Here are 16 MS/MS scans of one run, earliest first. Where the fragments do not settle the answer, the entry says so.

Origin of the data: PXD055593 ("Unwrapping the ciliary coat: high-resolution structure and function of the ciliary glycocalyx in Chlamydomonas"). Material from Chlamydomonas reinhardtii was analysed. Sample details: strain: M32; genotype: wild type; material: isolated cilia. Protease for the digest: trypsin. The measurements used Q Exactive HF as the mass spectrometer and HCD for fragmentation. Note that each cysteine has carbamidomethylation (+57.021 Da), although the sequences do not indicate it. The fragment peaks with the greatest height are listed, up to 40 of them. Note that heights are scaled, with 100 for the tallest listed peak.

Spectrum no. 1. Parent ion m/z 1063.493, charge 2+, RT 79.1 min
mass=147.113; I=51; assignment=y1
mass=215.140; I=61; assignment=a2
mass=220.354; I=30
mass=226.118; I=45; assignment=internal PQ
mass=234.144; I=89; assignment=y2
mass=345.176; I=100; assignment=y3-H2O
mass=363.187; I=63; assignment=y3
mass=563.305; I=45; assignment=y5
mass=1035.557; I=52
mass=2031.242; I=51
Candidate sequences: {"LEGGGATGSM[+15.9949]GPQGEAFTVESK": 0.60}

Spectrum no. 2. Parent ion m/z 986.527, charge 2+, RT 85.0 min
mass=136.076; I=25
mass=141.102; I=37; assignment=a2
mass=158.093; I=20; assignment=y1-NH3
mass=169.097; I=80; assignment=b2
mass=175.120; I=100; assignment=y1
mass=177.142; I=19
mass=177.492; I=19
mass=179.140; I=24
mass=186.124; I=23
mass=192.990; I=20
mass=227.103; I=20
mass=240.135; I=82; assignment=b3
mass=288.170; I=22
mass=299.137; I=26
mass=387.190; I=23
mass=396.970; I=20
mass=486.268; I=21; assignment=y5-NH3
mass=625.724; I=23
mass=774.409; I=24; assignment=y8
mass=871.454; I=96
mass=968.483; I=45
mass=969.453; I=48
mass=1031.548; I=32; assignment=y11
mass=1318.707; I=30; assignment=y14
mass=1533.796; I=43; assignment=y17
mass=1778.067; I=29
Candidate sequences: {"APAAQGSATSVGSLSSPVSAAR": 0.90}
Cleavages seen: 7 of 21
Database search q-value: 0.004
Stretches of unproven order: A1-P2, A4-Q5, G6-A8, T9-V11, G12-L14, S15-A21

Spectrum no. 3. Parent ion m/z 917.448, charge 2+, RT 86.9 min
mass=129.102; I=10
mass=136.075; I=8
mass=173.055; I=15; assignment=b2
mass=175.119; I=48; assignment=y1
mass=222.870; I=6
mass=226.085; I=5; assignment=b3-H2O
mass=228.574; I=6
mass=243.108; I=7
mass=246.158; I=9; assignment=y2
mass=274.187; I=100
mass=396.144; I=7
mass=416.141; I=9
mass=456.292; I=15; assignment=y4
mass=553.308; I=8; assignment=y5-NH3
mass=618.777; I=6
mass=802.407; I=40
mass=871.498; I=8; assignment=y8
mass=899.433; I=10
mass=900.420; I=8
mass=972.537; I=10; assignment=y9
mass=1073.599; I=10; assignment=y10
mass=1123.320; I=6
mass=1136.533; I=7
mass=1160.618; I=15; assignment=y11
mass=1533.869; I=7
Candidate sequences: {"DGASTNQSTTSTLNPLAR": 0.90}
Cleavages seen: 8 of 17
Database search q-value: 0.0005
Stretches of unproven order: D1-G2, A3-Q7, S11-N14, P15-L16

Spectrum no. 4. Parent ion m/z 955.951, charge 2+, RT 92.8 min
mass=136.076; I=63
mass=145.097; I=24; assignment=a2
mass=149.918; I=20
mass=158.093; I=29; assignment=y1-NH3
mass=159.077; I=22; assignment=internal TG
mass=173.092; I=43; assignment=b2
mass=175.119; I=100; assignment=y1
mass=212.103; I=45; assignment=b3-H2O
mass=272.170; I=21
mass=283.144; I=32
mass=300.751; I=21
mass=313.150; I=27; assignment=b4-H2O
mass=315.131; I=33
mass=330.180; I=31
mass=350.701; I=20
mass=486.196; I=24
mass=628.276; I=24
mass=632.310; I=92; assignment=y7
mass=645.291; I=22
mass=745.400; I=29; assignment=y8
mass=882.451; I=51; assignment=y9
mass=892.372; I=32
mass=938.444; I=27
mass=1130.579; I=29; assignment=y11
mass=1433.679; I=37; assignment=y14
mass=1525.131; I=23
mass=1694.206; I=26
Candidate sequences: {"ATGTFSSETFHIGTAGGNR": 0.90}
Cleavages seen: 7 of 18
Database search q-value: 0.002
Stretches of unproven order: A1-T2, G3-F5, S6-E8, T9-F10, G13-N18

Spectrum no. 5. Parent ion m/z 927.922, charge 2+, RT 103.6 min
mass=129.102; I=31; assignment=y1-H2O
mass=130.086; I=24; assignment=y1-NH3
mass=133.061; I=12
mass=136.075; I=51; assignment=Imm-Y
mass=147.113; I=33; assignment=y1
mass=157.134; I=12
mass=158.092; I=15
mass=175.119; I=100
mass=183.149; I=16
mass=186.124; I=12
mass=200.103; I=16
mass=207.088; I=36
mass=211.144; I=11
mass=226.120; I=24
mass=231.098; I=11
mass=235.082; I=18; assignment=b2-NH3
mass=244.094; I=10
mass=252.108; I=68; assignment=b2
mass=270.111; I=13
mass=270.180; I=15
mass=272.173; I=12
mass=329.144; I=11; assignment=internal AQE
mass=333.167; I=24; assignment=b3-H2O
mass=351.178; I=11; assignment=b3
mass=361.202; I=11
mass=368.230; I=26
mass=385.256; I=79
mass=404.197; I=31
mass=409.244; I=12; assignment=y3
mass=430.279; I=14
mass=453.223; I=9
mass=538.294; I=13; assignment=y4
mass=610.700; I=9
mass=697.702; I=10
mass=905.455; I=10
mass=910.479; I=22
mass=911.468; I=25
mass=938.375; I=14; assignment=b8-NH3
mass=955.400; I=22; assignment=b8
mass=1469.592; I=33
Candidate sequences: {"HNVCDVTEYAQEYVK": 0.90}
Cleavages seen: 6 of 14
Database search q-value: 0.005
Stretches of unproven order: H1-N2, C4-E8, Y9-Q11, Y13-V14

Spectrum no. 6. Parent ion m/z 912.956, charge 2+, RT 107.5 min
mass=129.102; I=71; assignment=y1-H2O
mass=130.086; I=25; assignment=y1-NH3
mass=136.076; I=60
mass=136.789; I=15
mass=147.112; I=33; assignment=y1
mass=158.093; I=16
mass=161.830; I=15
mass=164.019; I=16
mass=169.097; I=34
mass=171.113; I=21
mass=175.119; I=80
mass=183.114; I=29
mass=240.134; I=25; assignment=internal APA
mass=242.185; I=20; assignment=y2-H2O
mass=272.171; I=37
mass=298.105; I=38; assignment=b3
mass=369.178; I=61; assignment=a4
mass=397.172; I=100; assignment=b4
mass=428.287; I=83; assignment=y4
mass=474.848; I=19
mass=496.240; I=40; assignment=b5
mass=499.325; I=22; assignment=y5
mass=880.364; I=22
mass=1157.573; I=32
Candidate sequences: {"[-17.0265]-QGEVVAVTGDGTNDAPALK": 0.90}
Cleavages seen: 6 of 18
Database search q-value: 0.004
Stretches of unproven order: Q1-E3, A6-D14, P16-L18

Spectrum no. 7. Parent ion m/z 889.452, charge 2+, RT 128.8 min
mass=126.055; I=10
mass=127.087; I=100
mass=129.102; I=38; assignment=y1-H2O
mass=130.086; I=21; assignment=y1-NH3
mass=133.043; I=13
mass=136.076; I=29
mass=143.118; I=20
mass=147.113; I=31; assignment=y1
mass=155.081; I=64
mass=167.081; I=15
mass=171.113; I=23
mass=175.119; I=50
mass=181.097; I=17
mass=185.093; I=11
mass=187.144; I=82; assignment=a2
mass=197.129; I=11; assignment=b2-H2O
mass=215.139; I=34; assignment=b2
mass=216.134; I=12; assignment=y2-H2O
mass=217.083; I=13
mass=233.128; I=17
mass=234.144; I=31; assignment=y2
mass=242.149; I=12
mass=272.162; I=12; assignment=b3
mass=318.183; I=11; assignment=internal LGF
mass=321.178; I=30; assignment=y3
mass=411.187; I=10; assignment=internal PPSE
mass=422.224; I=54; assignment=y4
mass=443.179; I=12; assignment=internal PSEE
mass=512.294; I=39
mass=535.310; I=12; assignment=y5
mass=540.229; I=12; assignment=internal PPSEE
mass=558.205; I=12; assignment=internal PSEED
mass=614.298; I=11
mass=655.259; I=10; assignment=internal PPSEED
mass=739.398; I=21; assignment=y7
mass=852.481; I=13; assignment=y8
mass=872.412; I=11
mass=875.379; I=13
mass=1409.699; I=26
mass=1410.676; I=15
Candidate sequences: {"TLGPPSEEDLGFITSSK": 0.99}
Cleavages seen: 9 of 16
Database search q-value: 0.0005
Stretches of unproven order: T1-L2, P4-D9, G11-F12

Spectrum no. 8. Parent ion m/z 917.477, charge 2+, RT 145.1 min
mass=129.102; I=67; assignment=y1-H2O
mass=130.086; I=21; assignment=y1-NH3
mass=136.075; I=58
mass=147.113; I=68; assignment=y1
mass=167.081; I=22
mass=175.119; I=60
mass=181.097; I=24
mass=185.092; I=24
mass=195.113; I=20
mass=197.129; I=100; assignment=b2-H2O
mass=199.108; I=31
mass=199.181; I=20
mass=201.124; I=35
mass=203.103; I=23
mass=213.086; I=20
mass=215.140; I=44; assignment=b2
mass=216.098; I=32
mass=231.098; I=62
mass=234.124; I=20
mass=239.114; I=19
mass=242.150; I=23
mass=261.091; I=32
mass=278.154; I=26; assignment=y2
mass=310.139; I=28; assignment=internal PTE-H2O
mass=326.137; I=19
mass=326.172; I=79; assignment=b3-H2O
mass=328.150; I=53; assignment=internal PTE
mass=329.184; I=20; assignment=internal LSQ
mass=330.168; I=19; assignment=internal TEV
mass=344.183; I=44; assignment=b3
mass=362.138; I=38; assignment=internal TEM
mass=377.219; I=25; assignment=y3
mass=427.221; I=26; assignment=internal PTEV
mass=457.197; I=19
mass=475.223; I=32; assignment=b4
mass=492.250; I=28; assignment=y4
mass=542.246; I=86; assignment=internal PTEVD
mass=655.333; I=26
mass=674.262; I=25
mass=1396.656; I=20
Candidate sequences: {"ITEMLSQLPTEVDVMK": 0.90}
Cleavages seen: 7 of 15
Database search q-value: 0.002
Stretches of unproven order: I1-T2, L5-V12

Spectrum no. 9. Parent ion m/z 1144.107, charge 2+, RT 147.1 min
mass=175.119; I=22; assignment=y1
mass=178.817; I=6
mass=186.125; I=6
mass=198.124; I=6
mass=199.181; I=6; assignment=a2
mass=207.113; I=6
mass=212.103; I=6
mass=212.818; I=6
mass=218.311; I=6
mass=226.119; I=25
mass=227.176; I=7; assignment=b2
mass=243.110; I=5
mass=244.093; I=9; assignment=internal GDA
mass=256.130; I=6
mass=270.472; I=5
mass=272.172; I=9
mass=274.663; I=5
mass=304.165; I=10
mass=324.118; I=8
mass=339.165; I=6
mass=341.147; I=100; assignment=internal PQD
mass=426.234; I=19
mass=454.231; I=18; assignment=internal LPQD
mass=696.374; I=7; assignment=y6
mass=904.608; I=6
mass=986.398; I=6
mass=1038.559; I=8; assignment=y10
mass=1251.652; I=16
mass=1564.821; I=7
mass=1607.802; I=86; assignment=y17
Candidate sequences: {"LLPQDIPSGDAAATAAVFTTATR": 0.90}
Cleavages seen: 5 of 22
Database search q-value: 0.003
Stretches of unproven order: P3-I6, P7-A13, T14-V17, F18-T22

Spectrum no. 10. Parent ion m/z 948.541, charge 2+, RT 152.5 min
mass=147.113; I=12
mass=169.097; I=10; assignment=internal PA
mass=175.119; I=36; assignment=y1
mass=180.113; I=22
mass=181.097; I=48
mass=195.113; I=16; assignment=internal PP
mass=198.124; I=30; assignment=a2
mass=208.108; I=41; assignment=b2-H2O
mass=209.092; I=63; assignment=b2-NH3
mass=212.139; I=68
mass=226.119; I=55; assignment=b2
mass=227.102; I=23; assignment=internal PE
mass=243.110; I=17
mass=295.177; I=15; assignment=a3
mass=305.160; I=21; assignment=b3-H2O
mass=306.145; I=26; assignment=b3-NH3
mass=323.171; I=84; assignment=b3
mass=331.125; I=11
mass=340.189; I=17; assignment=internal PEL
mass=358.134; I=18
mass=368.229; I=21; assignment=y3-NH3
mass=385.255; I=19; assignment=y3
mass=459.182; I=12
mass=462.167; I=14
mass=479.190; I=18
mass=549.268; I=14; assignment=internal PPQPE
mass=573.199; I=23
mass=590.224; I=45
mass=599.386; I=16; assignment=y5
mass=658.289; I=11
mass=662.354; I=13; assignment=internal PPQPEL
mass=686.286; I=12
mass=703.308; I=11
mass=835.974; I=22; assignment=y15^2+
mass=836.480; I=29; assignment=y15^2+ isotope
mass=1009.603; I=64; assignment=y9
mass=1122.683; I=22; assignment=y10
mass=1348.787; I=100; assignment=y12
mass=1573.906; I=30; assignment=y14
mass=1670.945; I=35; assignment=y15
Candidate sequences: {"QPPPQPELPAIETLPLR": 0.99}
Cleavages seen: 8 of 16
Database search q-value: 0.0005
Stretches of unproven order: Q1-P2, P4-Q5, P6-E7, P9-E12, T13-L14, P15-L16

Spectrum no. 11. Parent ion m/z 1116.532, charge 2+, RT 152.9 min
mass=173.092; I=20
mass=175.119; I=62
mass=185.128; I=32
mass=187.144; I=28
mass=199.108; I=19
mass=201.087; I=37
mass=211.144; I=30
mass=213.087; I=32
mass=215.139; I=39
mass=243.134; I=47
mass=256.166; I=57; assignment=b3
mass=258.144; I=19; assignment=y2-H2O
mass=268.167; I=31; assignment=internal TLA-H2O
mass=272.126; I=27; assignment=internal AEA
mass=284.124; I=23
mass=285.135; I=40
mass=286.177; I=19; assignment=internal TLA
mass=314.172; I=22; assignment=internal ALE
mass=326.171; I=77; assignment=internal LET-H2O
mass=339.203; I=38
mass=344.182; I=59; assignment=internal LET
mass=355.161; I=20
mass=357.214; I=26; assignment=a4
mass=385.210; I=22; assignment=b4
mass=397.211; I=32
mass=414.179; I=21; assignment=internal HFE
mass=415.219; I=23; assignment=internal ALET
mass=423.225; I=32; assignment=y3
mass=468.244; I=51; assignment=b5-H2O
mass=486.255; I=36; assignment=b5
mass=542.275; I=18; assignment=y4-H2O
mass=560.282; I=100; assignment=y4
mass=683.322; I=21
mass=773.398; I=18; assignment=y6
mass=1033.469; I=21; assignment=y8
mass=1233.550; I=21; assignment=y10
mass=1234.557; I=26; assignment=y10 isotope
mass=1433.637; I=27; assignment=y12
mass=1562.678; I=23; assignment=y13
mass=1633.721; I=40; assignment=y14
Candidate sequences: {"AALETLAEAEAEMENVHFEK": 0.99}
Cleavages seen: 11 of 19
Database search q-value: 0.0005
Stretches of unproven order: A1-L3, A9-E10, A11-E12, M13-E14, N15-V16, F18-K20

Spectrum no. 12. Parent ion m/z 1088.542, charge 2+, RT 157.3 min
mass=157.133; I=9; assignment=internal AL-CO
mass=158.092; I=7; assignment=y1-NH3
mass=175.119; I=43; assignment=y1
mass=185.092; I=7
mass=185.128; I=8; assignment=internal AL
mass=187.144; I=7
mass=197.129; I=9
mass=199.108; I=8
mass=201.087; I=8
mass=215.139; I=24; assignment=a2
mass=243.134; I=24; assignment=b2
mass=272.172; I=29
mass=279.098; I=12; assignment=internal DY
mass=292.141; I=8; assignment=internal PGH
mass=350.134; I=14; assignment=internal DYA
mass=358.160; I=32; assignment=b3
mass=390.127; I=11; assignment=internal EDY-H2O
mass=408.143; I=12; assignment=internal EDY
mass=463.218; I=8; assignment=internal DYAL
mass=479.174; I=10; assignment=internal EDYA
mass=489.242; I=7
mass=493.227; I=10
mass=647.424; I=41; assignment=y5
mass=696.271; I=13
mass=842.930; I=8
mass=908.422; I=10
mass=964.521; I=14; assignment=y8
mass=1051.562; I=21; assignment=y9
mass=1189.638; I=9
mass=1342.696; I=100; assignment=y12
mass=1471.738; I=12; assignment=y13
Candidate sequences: {"LEDYALEPGHSAMDLVLFR": 0.90}
Cleavages seen: 8 of 18
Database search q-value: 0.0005
Stretches of unproven order: L1-E2, Y4-L6, P8-H10, A12-D14, L15-F18

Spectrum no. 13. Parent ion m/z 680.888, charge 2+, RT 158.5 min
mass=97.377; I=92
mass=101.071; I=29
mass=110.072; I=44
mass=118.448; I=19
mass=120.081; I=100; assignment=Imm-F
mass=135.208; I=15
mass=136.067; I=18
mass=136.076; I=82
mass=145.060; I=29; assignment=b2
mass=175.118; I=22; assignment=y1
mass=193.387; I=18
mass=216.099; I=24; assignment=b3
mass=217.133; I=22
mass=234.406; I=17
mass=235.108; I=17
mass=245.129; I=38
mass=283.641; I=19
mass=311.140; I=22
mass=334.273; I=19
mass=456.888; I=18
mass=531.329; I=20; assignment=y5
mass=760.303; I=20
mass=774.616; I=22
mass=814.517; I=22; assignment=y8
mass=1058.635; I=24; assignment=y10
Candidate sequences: {"SGASPFLAVLVSGR": 0.90}
Cleavages seen: 6 of 13
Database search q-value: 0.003
Stretches of unproven order: S1-G2, P5-F6, L7-V9, L10-G13

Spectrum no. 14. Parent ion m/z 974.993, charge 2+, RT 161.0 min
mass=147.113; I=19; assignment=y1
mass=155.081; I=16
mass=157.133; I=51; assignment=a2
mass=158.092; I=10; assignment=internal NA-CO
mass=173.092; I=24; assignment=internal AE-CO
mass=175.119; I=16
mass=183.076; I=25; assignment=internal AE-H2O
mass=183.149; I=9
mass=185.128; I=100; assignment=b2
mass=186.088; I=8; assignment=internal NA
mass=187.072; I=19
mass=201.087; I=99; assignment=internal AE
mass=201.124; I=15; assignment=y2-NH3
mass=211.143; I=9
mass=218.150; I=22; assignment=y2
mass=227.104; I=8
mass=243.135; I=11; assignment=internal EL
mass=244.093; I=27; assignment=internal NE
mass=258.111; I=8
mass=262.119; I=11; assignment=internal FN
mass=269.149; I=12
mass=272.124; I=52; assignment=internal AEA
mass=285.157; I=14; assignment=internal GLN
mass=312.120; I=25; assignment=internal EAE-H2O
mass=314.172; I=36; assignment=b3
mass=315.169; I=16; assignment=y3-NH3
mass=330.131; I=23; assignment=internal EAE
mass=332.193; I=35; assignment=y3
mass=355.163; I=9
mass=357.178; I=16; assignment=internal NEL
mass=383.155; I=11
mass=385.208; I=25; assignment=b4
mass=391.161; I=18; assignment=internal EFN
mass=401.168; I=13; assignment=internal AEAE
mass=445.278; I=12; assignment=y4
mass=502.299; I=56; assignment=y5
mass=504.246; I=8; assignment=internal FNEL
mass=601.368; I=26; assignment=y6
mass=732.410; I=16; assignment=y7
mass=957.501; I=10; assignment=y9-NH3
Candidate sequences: {"LAEAEAEFNELMVGLNAK": 0.99}
Cleavages seen: 10 of 17
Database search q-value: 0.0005
Stretches of unproven order: L1-A2, E5-L11

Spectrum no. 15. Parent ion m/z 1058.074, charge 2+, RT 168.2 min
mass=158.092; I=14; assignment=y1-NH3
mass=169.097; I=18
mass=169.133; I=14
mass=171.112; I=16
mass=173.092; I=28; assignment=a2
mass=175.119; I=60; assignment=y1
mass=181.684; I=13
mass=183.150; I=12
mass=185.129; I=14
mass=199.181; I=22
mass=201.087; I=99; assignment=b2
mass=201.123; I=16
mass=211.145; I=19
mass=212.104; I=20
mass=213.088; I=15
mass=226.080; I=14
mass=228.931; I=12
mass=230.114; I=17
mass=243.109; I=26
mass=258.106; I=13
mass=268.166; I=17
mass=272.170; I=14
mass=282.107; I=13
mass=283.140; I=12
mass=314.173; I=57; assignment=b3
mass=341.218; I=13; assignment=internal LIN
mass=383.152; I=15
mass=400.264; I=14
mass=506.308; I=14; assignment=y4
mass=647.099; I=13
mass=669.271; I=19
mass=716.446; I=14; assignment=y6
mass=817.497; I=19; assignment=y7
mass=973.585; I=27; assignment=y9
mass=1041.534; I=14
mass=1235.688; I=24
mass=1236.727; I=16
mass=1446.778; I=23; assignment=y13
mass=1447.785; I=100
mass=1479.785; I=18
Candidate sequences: {"AELINQPDNFGVTPLFLAR": 0.90}
Cleavages seen: 8 of 18
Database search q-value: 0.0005
Stretches of unproven order: A1-E2, I4-Q6, P7-F10, G11-V12, P14-L15, F16-A18

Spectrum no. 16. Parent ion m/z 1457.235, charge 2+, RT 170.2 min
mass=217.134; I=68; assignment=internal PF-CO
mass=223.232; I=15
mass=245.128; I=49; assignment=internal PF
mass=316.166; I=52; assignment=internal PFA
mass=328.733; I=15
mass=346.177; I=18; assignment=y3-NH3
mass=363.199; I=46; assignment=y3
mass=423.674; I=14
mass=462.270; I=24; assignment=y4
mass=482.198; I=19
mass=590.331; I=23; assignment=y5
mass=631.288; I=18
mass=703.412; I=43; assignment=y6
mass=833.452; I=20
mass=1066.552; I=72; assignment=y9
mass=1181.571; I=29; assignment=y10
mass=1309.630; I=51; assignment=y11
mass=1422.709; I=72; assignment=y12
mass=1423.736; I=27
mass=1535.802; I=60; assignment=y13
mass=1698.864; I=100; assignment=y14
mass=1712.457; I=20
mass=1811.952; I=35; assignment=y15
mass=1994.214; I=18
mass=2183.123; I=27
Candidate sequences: {"NTPFASNNQQLYLLQDYAELQVSTR": 0.90}
Cleavages seen: 11 of 24
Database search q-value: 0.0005
Stretches of unproven order: N1-Q10, Y17-E19, S23-R25